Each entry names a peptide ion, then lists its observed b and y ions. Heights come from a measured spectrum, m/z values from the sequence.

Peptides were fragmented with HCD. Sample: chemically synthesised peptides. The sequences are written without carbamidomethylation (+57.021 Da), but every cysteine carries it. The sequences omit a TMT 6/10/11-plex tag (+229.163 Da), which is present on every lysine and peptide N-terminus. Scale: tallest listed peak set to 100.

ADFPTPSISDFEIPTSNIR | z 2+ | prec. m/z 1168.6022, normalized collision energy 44
- Peak: 175.119 / 14.0 "y(1)"
- Peak: 288.203 / 4.0 "y(2)"
- Peak: 301.207 / 18.0 "b(1)"
- Peak: 402.246 / 2.0 "y(3)"
- Peak: 416.234 / 100.0 "b(2)"
- Peak: 489.278 / 3.0 "y(4)"
- Peak: 563.303 / 15.0 "b(3)"
- Peak: 660.355 / 6.0 "b(4)"
- Peak: 687.378 / 12.0 "y(6)"
- Peak: 761.403 / 8.0 "b(5)"
- Peak: 800.462 / 9.0 "y(7)"
- Peak: 929.505 / 1.0 "y(8)"
- Peak: 945.488 / 2.0 "b(7)"
- Peak: 1058.572 / 2.0 "b(8)"
- Peak: 1076.573 / 14.0 "y(9)"
- Peak: 1191.600 / 1.0 "y(10)"
- Peak: 1260.631 / 2.0 "b(10)"
- Peak: 1278.632 / 2.0 "y(11)"
- Peak: 1575.801 / 1.0 "y(14)"

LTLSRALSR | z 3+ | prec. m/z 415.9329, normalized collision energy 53
- Peak: 175.119 / 78.0 "y(1)"
- Peak: 262.151 / 25.0 "y(2)"
- Peak: 343.254 / 100.0 "b(1)"
- Peak: 375.235 / 15.0 "y(3)"
- Peak: 400.763 / 11.0 "b(5)++"
- Peak: 444.302 / 62.0 "b(2)"
- Peak: 446.272 / 30.0 "y(4)"
- Peak: 557.386 / 11.0 "b(3)"
- Peak: 644.418 / 6.0 "b(4)"

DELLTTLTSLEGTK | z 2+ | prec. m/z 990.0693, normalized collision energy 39
- Peak: 345.197 / 44.0 "b(1)"
- Peak: 376.276 / 46.0 "y(1)"
- Peak: 474.240 / 100.0 "b(2)"
- Peak: 477.323 / 17.0 "y(2)"
- Peak: 534.345 / 70.0 "y(3)"
- Peak: 587.324 / 87.0 "b(3)"
- Peak: 663.387 / 28.0 "y(4)"
- Peak: 700.408 / 65.0 "b(4)"
- Peak: 776.472 / 16.0 "y(5)"
- Peak: 801.456 / 34.0 "b(5)"
- Peak: 863.504 / 26.0 "y(6)"
- Peak: 902.503 / 26.0 "b(6)"
- Peak: 964.551 / 29.0 "y(7)"
- Peak: 1015.587 / 14.0 "b(7)"
- Peak: 1077.635 / 17.0 "y(8)"
- Peak: 1116.635 / 12.0 "b(8)"
- Peak: 1178.683 / 16.0 "y(9)"
- Peak: 1203.667 / 5.0 "b(9)"
- Peak: 1279.731 / 24.0 "y(10)"
- Peak: 1316.751 / 1.0 "b(10)"
- Peak: 1392.815 / 11.0 "y(11)"
- Peak: 1445.794 / 6.0 "b(11)"
- Peak: 1502.815 / 2.0 "b(12)"
- Peak: 1505.899 / 4.0 "y(12)"
- Peak: 1603.863 / 1.0 "b(13)"

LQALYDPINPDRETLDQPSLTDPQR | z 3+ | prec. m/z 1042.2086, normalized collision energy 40
- Peak: 175.119 / 25.0 "y(1)"
- Peak: 303.178 / 2.0 "y(2)"
- Peak: 343.254 / 19.0 "b(1)"
- Peak: 365.198 / 2.0 "y(6)++"
- Peak: 400.230 / 100.0 "y(3)"
- Peak: 471.313 / 22.0 "b(2)"
- Peak: 515.257 / 1.0 "y(4)"
- Peak: 542.350 / 21.0 "b(3)"
- Peak: 616.305 / 2.0 "y(5)"
- Peak: 655.434 / 15.0 "b(4)"
- Peak: 818.497 / 5.0 "b(5)"
- Peak: 828.421 / 2.0 "y(14)++"
- Peak: 913.474 / 4.0 "y(8)"
- Peak: 933.524 / 28.0 "b(6)"
- Peak: 1041.532 / 7.0 "y(9)"
- Peak: 1042.547 / 7.0 "b(16)++"
- Peak: 1096.551 / 4.0 "y(19)++"
- Peak: 1143.661 / 1.0 "b(8)"
- Peak: 1156.559 / 2.0 "y(10)"

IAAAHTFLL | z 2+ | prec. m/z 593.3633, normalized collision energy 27
- Peak: 245.186 / 7.0 "y(2)"
- Peak: 343.254 / 2.0 "b(1)"
- Peak: 347.216 / 24.0 "b(5)++"
- Peak: 392.254 / 2.0 "y(3)"
- Peak: 397.740 / 89.0 "b(6)++"
- Peak: 414.291 / 1.0 "b(2)"
- Peak: 471.274 / 100.0 "b(7)++"
- Peak: 485.328 / 3.0 "b(3)"
- Peak: 493.302 / 2.0 "y(4)"
- Peak: 527.816 / 100.0 "b(8)++"
- Peak: 556.366 / 13.0 "b(4)"
- Peak: 630.361 / 2.0 "y(5)"
- Peak: 693.424 / 10.0 "b(5)"
- Peak: 794.472 / 4.0 "b(6)"

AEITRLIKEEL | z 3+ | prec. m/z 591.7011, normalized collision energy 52
- Peak: 132.102 / 7.0 "y(1)"
- Peak: 301.207 / 29.0 "b(1)"
- Peak: 400.745 / 9.0 "b(5)++"
- Peak: 430.250 / 100.0 "b(2)"
- Peak: 487.310 / 8.0 "y(6)++"
- Peak: 513.829 / 2.0 "b(7)++"
- Peak: 543.334 / 40.0 "b(3)"
- Peak: 644.382 / 13.0 "b(4)"
- Peak: 747.445 / 10.0 "y(4)"
- Peak: 860.529 / 5.0 "y(5)"
- Peak: 973.613 / 2.0 "y(6)"
- Peak: 1026.651 / 2.0 "b(7)"

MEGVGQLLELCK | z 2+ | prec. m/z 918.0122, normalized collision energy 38
- Peak: 361.211 / 68.0 "b(1)"
- Peak: 376.276 / 88.0 "y(1)"
- Peak: 490.253 / 89.0 "b(2)"
- Peak: 536.306 / 100.0 "y(2)"
- Peak: 547.275 / 82.0 "b(3)"
- Peak: 646.343 / 71.0 "b(4)"
- Peak: 649.390 / 84.0 "y(3)"
- Peak: 703.365 / 36.0 "b(5)"
- Peak: 778.433 / 61.0 "y(4)"
- Peak: 831.423 / 93.0 "b(6)"
- Peak: 891.517 / 51.0 "y(5)"
- Peak: 944.507 / 62.0 "b(7)"
- Peak: 1004.601 / 31.0 "y(6)"
- Peak: 1057.591 / 33.0 "b(8)"
- Peak: 1132.660 / 9.0 "y(7)"
- Peak: 1186.634 / 45.0 "b(9)"
- Peak: 1189.681 / 37.0 "y(8)"
- Peak: 1288.750 / 5.0 "y(9)"
- Peak: 1299.718 / 14.0 "b(10)"
- Peak: 1345.771 / 17.0 "y(10)"
- Peak: 1459.749 / 4.0 "b(11)"
- Peak: 1474.814 / 10.0 "y(11)"

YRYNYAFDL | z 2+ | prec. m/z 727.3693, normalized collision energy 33
- Peak: 132.102 / 2.0 "y(1)"
- Peak: 247.129 / 8.0 "y(2)"
- Peak: 393.234 / 2.0 "b(1)"
- Peak: 394.197 / 2.0 "y(3)"
- Peak: 413.724 / 4.0 "b(4)++"
- Peak: 495.256 / 7.0 "b(5)++"
- Peak: 530.774 / 21.0 "b(6)++"
- Peak: 549.335 / 1.0 "b(2)"
- Peak: 604.309 / 19.0 "b(7)++"
- Peak: 661.822 / 100.0 "b(8)++"
- Peak: 826.441 / 1.0 "b(4)"
- Peak: 989.504 / 2.0 "b(5)"
- Peak: 1060.541 / 6.0 "b(6)"
- Peak: 1207.610 / 3.0 "b(7)"
- Peak: 1322.637 / 1.0 "b(8)"

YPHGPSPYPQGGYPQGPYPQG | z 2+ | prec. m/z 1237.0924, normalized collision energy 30
- Peak: 204.098 / 4.0 "y(2)"
- Peak: 301.151 / 100.0 "y(3)"
- Peak: 393.234 / 15.0 "b(1)"
- Peak: 464.214 / 8.0 "y(4)"
- Peak: 561.267 / 11.0 "y(5)"
- Peak: 618.288 / 27.0 "y(6)"
- Peak: 627.345 / 18.0 "b(3)"
- Peak: 684.367 / 8.0 "b(4)"
- Peak: 734.365 / 12.0 "b(12)++"
- Peak: 746.347 / 4.0 "y(7)"
- Peak: 815.896 / 31.0 "b(13)++"
- Peak: 843.400 / 65.0 "y(8)"
- Peak: 864.423 / 5.0 "b(14)++"
- Peak: 868.451 / 13.0 "b(6)"
- Peak: 928.452 / 19.0 "b(15)++"
- Peak: 956.963 / 16.0 "b(16)++"
- Peak: 1006.463 / 7.0 "y(9)"
- Peak: 1087.021 / 27.0 "b(18)++"
- Peak: 1128.568 / 32.0 "b(8)"
- Peak: 1345.617 / 8.0 "y(13)"
- Peak: 1353.679 / 9.0 "b(10)"
- Peak: 1467.722 / 7.0 "b(12)"
- Peak: 1630.785 / 33.0 "b(13)"